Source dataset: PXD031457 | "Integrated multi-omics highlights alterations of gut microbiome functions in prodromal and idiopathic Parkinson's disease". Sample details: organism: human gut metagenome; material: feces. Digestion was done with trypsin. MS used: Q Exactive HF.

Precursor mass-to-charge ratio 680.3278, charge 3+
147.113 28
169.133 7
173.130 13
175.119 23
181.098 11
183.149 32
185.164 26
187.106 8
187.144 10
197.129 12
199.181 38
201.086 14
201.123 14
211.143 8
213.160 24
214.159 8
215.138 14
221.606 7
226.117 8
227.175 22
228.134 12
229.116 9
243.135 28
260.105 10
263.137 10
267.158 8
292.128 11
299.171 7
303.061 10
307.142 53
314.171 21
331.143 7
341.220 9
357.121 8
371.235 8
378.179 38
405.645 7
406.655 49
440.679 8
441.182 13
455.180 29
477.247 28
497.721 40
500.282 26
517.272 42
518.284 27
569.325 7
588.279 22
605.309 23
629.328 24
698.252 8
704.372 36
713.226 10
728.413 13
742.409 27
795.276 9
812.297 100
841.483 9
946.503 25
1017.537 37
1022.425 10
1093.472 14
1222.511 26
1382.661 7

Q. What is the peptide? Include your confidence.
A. VC(cam)EGHDNPIAELVQVAC(cam)K, 0.99

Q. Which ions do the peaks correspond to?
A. 147.11 = y_1+ +K, 307.14 = y_2+ +C(cam), 378.18 = y_3+ +A, 477.25 = y_4+ +V, 605.31 = y_5+ +Q, 704.37 = y_6+ +V, 946.50 = y_8+ +EL, 1017.54 = y_9+ +A, 260.11 = b_2+ +VC(cam), 698.25 = b_6+, 812.30 = b_7+ +N, 406.66 = b_7++, 455.18 = b_8++ +P, 1022.43 = b_9+ +I, 1093.47 = b_10+ +A, 1222.51 = b_11+ +E, 588.28 = y_5-NH3+, 795.28 = b_7-NH3+, 183.15 = PI-CO internal, 185.16 = LV-CO internal, 201.09 = AE internal, 211.14 = PI internal, 213.16 = LV internal, 215.14 = EL-CO internal, 228.13 = VQ internal, 243.14 = EL internal, 299.17 = QVA internal, 314.17 = IAE internal, 331.14 = VAC(cam) internal, 341.22 = LVQ internal, 214.16 = LV internal 13C

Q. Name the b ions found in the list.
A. b2, b6, b7, b8, b9, b10 and b11.

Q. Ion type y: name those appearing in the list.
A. y1, y2, y3, y4, y5, y6, y8 and y9.

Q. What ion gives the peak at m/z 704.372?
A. The peak at m/z 704.372 is assigned to y_6+, which represents the last 6 residues (VQVACK), charge 1+.

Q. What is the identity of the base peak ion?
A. The ion b_7+ accounts for m/z 812.297: the first 7 residues (VCEGHDN), charge 1+.